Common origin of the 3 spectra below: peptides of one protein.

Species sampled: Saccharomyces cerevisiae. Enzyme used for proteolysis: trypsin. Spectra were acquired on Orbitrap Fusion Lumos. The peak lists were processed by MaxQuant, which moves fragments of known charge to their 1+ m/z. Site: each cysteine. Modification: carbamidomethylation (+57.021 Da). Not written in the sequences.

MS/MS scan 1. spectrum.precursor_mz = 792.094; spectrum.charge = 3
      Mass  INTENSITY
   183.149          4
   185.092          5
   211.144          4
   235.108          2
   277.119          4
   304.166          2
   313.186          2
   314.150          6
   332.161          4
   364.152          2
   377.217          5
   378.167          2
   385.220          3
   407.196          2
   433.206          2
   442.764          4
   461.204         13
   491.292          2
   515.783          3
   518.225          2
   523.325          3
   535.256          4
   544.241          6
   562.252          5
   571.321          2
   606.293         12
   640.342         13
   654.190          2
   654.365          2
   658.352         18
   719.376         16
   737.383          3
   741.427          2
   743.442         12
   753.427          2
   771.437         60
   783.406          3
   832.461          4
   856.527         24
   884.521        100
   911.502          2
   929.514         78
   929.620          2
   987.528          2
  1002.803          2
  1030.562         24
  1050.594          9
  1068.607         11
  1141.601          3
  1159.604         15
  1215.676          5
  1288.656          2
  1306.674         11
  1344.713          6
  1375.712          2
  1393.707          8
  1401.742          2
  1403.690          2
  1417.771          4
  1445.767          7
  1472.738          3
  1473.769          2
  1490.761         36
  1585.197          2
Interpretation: RLDSVSILPSFETPILAQMEK
Confidence: near certain
Interpreted peaks: y3 (407.196); y4 (535.256); y5 (606.293); y6 (719.376); y7 (832.461); y8 (929.514); y9 (1030.562); y9^2 (515.783); y10 (1159.604); y11 (1306.674); y12 (1393.707); y13 (1490.761); b3 (385.220); b5 (571.321); b6 (658.352); b7 (771.437); b8 (884.521); b8^2 (442.764); b9^2 (491.292); b10 (1068.607); b11 (1215.676); b12 (1344.713); b13 (1445.767); y4-NH3 (518.225); y8-H2O (911.502); y10-H2O (1141.601); y11-H2O (1288.656); y13-H2O (1472.738); b6-H2O (640.342); b7-H2O (753.427); b7-H2O^2 (377.217); b10-H2O (1050.594); a7 (743.442); a8 (856.527); a13 (1417.771); internal LP-CO (183.149); internal PS (185.092); internal LP (211.144); internal SF (235.108); internal FE (277.119); internal LAQ (313.186); internal PSF-H2O (314.150); internal PSF (332.161); internal SFE (364.152); internal FET (378.167); internal PSFE (461.204); internal PILAQ (523.325); internal PSFET (562.252); internal PILAQM (654.365)

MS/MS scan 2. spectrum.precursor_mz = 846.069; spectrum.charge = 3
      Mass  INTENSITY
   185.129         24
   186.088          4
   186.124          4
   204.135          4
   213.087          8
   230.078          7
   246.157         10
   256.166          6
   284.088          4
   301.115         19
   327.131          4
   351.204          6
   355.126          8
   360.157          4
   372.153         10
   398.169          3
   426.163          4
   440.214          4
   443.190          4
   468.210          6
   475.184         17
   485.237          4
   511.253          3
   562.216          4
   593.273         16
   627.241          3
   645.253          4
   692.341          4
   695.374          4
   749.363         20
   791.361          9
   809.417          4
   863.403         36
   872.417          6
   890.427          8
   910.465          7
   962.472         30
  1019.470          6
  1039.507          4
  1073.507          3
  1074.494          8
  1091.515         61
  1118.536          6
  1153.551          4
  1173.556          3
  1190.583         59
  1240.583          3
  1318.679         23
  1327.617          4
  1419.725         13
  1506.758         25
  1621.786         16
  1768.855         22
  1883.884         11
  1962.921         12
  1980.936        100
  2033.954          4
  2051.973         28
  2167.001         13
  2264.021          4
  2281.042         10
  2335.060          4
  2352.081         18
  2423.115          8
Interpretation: IAANDAPDFDSTKVEVNGVSMEAR
Confidence: near certain
Interpreted peaks: y2 (246.157); y5 (593.273); y6 (692.341); y7 (749.363); y8 (863.403); y9 (962.472); y10 (1091.515); y11 (1190.583); y12 (1318.679); y13 (1419.725); y14 (1506.758); y15 (1621.786); y16 (1768.855); y17 (1883.884); y18 (1980.936); y19 (2051.973); y20 (2167.001); y21 (2281.042); y22 (2352.081); y23 (2423.115); b2 (185.129); b3 (256.166); b5 (485.237); y10-H2O (1073.507); y10-NH3 (1074.494); y11-NH3 (1173.556); y18-H2O (1962.921); y19-H2O (2033.954); y21-NH3 (2264.021); y22-NH3 (2335.060); b5-NH3 (468.210); internal AN (186.088); internal PD (213.087); internal ND (230.078); internal AND (301.115); internal PDF (360.157); internal AAND (372.153); internal NDAP (398.169); internal PDFD (475.184); internal PDFDS (562.216)

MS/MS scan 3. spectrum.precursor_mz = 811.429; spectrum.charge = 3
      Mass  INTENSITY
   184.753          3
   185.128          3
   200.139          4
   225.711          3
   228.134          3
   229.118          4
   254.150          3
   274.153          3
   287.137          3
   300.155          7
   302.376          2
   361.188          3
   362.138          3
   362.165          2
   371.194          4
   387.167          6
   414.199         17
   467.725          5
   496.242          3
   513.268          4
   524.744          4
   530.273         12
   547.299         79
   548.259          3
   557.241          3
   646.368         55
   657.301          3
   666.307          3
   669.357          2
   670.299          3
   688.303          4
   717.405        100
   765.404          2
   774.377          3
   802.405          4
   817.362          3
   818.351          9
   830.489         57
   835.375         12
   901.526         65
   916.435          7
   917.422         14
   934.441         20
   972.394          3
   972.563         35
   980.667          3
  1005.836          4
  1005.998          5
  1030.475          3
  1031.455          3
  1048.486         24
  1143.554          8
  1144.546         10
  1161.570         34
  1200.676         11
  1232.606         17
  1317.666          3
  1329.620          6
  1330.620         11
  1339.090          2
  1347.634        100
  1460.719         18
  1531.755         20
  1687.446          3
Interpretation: QGTWTNFVNLADLAALAVPAGFR
Confidence: near certain
Interpreted peaks: y5 (547.299); y5^2 (274.153); y6 (646.368); y7 (717.405); y8 (830.489); y9 (901.526); y10 (972.563); y12 (1200.676); b3 (287.137); b6 (688.303); b7 (835.375); b8 (934.441); b9 (1048.486); b10 (1161.570); b11 (1232.606); b12 (1347.634); b13 (1460.719); b14 (1531.755); y5-NH3 (530.273); b5-NH3 (557.241); b6-H2O (670.299); b7-H2O (817.362); b7-NH3 (818.351); b8-H2O (916.435); b8-NH3 (917.422); b9-H2O (1030.475); b9-NH3 (1031.455); b10-H2O (1143.554); b10-NH3 (1144.546); b12-H2O (1329.620); internal LA (185.128); internal NL-CO (200.139); internal NL (228.134); internal DL (229.118); internal LAD (300.155); internal NFV (361.188); internal ADLA (371.194); internal NLAD (414.199)

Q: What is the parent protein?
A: Urea amidolyase (DUR1,2, P32528).